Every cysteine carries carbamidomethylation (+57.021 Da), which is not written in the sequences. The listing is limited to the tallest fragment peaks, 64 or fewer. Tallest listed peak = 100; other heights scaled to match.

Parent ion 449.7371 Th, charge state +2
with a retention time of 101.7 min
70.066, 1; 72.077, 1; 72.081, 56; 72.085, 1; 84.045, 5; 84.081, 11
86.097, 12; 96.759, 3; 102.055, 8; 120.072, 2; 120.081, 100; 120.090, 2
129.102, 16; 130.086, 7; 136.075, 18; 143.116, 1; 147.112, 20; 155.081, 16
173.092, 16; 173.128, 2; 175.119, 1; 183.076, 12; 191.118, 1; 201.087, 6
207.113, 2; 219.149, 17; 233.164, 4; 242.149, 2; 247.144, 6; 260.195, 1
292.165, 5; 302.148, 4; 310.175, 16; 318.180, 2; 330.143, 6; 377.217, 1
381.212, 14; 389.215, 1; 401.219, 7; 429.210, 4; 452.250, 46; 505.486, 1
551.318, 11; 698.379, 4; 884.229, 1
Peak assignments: 147.112 -> y1 +K; 310.175 -> y2 +Y; 381.212 -> y3 +A; 452.250 -> y4 +A; 551.318 -> y5 +V; 698.379 -> y6 +F; 201.087 -> b2 +EA; 129.102 -> y1-H2O; 130.086 -> y1-NH3; 292.165 -> y2-H2O; 183.076 -> b2-H2O; 330.143 -> b3-H2O; 429.210 -> b4-H2O; 102.055 -> a1; 173.092 -> a2; 219.149 -> internal FV-CO; 242.149 -> internal VAA; 247.144 -> internal FV; 318.180 -> internal AFV; 389.215 -> internal AFVA; 72.081 -> V immonium; 84.045 -> E-H2O immonium; 84.081 -> K-NH3 immonium; 120.081 -> F immonium; 136.075 -> Y immonium
Possible peptides:
  EAFVAAYK (confidence 99%)
Mods: none
Elemental formula: C43H63N9O12
Theoretical neutral mass: 897.4596 Da
Precursor mass error: +0.0 ppm
Matched intensity: 86%
Bond coverage: 6 of 7

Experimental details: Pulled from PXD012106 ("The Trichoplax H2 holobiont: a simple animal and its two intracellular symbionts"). Sample origin: Trichoplax sp. H2. The sample was digested using trypsin. Note that the data were acquired on Q Exactive with HCD fragmentation.